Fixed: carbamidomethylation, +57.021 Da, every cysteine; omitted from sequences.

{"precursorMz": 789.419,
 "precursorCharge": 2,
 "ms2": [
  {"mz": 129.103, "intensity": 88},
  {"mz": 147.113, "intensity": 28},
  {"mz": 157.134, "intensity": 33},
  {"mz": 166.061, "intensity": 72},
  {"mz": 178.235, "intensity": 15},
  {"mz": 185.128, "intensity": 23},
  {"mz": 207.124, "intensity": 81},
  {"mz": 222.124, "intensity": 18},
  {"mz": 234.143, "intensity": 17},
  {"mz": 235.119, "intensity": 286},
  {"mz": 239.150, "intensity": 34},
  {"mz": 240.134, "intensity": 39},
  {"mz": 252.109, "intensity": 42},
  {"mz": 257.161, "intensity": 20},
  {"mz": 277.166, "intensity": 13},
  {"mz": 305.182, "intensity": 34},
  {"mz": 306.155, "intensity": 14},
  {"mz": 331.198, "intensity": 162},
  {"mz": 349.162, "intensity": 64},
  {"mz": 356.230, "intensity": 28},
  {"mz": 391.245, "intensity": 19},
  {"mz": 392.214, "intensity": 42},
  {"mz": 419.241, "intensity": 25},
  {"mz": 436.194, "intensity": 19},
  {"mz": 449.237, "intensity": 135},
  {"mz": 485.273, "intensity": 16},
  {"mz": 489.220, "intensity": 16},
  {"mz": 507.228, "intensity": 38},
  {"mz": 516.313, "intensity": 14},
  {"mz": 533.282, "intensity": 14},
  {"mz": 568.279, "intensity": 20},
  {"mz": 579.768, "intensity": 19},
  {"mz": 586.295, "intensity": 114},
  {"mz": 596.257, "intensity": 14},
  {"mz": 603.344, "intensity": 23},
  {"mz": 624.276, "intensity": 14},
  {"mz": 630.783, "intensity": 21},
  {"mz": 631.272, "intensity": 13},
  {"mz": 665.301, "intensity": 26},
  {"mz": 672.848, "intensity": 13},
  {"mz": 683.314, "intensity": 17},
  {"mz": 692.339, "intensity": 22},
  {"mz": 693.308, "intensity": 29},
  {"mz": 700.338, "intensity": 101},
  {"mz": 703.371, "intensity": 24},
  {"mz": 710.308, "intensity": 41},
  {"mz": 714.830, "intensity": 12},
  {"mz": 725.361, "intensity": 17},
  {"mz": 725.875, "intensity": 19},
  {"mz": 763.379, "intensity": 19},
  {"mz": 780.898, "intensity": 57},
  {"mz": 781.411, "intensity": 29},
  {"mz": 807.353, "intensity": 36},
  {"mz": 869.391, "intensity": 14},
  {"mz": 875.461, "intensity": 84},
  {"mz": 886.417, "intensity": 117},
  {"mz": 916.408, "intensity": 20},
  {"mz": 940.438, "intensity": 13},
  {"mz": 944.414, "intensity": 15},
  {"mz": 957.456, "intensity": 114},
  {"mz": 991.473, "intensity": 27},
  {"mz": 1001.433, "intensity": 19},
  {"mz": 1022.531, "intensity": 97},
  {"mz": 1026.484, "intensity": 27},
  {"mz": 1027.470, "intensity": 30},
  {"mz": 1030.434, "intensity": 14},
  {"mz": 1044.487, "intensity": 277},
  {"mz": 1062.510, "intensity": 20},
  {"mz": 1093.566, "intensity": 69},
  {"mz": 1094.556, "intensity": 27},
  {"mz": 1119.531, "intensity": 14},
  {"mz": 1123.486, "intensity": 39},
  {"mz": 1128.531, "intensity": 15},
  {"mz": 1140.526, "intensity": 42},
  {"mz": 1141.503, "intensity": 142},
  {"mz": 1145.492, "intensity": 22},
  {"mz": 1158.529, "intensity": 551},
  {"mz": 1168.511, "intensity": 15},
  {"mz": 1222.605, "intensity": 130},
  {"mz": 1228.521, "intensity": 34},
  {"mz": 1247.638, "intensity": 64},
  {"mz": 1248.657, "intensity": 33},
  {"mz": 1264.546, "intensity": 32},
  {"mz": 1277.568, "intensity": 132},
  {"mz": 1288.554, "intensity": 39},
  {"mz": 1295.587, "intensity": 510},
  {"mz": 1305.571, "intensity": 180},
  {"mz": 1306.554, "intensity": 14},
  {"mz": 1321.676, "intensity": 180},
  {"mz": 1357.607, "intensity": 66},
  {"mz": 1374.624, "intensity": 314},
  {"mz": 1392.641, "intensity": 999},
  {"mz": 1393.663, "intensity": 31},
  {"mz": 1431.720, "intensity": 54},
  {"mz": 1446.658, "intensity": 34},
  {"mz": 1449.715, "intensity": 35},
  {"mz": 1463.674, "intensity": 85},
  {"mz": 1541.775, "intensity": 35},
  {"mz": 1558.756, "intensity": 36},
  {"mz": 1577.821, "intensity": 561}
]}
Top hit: KQVEAFGSQSGKPSK (0.99)
Modified residues: none | Formula: C68H112N20O23 | Share of listed intensity explained: 25% | Organism: Trichoplusia ni | Order not fixed by the main ion series: G7-Q9
Explained peaks:
1577.82: parent
1321.68: y(13)
331.20: y(3)
1222.61: y(12)
1022.53: y(10)
129.10: y(1)-H2O
875.46: y(9)
1093.57: y(11)
1247.64: b(12)
780.90: parent-NH3++
1431.72: b(14)
240.13: b(2)-NH3
1449.72: y(14)
239.15: b(2)-H2O
356.23: b(3)
147.11: y(1)
703.37: b(6)
603.34: y(6)
1062.51: b(10)
257.16: b(2)
725.36: y(14)++
234.14: y(2)
485.27: b(4)
516.31: y(5)
1119.53: b(11)
672.85: b(13)++

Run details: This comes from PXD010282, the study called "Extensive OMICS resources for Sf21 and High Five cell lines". Species listed for the study: Spodoptera frugiperda and Trichoplusia ni. Sample details: strain: High Five; material: cells; extract: tryptic peptides, high pH reversed-phase prefractionated; method: MaxQuant Andromeda peak list, HCD FTMS. Protein digestion was performed with trypsin. Where isotope peaks gave a fragment's charge, it was converted to its singly charged m/z.